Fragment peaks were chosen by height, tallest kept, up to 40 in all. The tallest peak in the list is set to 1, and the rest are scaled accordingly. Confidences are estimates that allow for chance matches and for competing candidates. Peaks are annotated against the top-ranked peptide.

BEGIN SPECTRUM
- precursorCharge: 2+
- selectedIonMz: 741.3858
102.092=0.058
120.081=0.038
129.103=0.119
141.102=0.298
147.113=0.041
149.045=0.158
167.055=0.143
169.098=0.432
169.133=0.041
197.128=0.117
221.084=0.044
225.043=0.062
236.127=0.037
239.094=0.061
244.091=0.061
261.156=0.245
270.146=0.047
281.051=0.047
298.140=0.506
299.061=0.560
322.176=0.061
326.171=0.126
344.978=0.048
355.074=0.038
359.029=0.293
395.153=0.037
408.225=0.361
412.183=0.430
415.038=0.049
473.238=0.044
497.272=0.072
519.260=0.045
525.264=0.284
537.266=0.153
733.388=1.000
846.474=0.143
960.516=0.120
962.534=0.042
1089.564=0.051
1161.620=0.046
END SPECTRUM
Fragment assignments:
ion	m/z
y1+	147.113
y3+	261.156
y4+	408.225
y5+	537.266
y7+	733.388
y8+	846.474
y9+	960.516
y10+	1089.564
b3+	322.176
y1-H2O+	129.103
y5-H2O+	519.260
a2+	197.128
int. PAE	298.140
int. PVE	326.171
int. PAEN	412.183
int. PVEF	473.238
int. PAENL	525.264
Imm-F	120.081
Peptide call: [-17.0265]-QIPAENLPVEFGGK
Assignment confidence: 0.99
Next best: none found
Mods: cyclisation to pyroglutamate on the N-terminus; Molecular formula: C68H104N16O21; Matched intensity: 59%; Cleavages seen: 9 of 13; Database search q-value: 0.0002; Observed mass: 1480.757 Da

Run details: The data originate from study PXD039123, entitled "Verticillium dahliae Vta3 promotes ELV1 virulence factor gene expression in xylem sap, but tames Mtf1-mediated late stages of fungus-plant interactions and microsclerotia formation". Species: Verticillium dahliae JR2. The sample: strain: JR2; material: mycelium; medium: potato dextrose medium; time: 5 days growth; extract: GFP-Trap pull-down eluate. Digestion: trypsin. Instrument for these spectra: Q Exactive HF. Fragment m/z values are singly charged equivalents where a charge could be assigned, and as recorded otherwise.